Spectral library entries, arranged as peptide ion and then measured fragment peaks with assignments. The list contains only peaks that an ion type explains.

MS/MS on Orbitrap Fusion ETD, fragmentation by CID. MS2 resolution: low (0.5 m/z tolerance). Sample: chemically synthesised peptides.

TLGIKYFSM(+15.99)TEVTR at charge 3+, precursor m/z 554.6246
187.1	11	a(2)
215.1	9	b(2)
375.3	4	y(3)
548.6	6	precursor-18^3+
605.3	4	y(5)
606.3	1	y(5) isotope
639.6	6	y(10)^2+
644.5	3	b(11)^2+
696.1	2	y(11)^2+
715.6	29	y(12)-18^2+
724.6	100	y(12)^2+
Probability correct: 99%

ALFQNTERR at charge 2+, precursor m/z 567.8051
175.1	17	y(1)
313.2	21	y(2)-18
331.2	49	y(2)
475.8	12	y(7)^2+
532.5	10	y(8)^2+
558.6	100	precursor-18^2+
561.5	10	y(4)
658.3	32	b(6)-17 or y(5)-17
786.4	30	b(7)-18 or y(6)-17
804.4	7	b(7)
933.5	25	y(7)-17
934.5	11	y(7)-17 isotope
960.5	26	b(8)
961.5	10	b(8) isotope
Probability correct: 99%

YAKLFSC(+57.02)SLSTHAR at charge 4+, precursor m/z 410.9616
136.1	12	immonium Y
207.1	12	a(2)
235.1	10	b(2)
340.4	14	y(9)^3+
386.4	39	y(7)^2+
469.9	79	y(12)^3+
493.6	100	y(13)^3+
509.7	18	y(9)^2+
571.3	7	y(5)
640.1	10	y(11)^2+
Probability correct: 99%

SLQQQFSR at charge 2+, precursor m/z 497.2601
173.1	14	a(2)
175.1	7	y(1)
201.1	16	b(2)
262.2	22	y(2)
329.2	9	b(3)
397.3	100	y(6)^2+
409.3	25	y(3)
410.3	6	y(3) isotope
457.2	12	b(4)
488.1	46	precursor-18^2+
537.3	20	y(4)
538.3	6	y(4) isotope
568.2	4	b(5)-17
585.4	13	b(5)
586.3	3	b(5) isotope
665.4	45	y(5)
666.4	16	y(5) isotope
715.4	4	b(6)-17
732.4	11	b(6)
733.4	7	b(6) isotope
776.4	6	y(6)-17
793.4	41	y(6)
794.4	17	y(6) isotope
819.4	8	b(7)
Probability correct: 99%

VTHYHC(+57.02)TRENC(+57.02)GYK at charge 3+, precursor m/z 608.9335
338.2	4	b(3)
501.2	3	b(4)
542.6	100	y(12)^3+
576.2	24	y(13)^3+
594.5	10	y(9)^2+
603.2	35	precursor-18^3+
663.0	21	y(10)^2+
744.5	41	y(11)^2+
813.1	25	y(12)^2+
840.1	9	b(13)^2+
Probability correct: 99%